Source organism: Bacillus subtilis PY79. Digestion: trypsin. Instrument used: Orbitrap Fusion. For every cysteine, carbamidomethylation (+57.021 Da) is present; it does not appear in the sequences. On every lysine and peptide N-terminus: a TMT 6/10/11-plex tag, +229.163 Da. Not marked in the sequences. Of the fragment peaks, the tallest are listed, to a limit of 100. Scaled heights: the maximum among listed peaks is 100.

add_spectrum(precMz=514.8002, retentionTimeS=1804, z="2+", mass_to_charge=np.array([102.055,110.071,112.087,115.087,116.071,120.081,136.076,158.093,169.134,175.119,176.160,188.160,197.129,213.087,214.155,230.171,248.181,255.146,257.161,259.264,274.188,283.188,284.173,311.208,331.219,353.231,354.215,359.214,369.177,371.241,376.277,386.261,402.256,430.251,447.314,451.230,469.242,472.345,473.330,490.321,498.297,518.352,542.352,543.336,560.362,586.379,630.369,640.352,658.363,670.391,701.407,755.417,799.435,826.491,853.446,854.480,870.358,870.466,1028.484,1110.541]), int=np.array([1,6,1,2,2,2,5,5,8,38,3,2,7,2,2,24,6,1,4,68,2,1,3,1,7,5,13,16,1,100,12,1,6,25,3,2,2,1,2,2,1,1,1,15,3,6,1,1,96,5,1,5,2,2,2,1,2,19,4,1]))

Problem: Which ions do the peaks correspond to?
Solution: {"175.119": "y1", "274.188": "y2", "371.241": "y3", "670.391": "y6", "359.214": "b1", "430.251": "b2", "543.336": "b3", "658.363": "b4", "755.417": "b5", "854.480": "b6", "158.093": "y1-NH3", "257.161": "y2-NH3", "353.231": "y3-H2O", "354.215": "y3-NH3", "469.242": "y4-NH3", "640.352": "b4-H2O", "331.219": "a1", "402.256": "a2", "630.369": "a4", "826.491": "a6", "169.134": "internal-PV-CO", "197.129": "internal-PV", "213.087": "internal-DP", "102.055": "imm E", "112.087": "imm R-NH3", "230.171": "tag ion"}

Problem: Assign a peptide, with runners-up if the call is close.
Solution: EAIDPVR
Confidence in the match: 99%

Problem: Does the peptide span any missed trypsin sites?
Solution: Zero missed sites.

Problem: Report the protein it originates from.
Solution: Coenzyme A biosynthesis bifunctional protein CoaBC (coaBC, O35033), residues 201 to 207.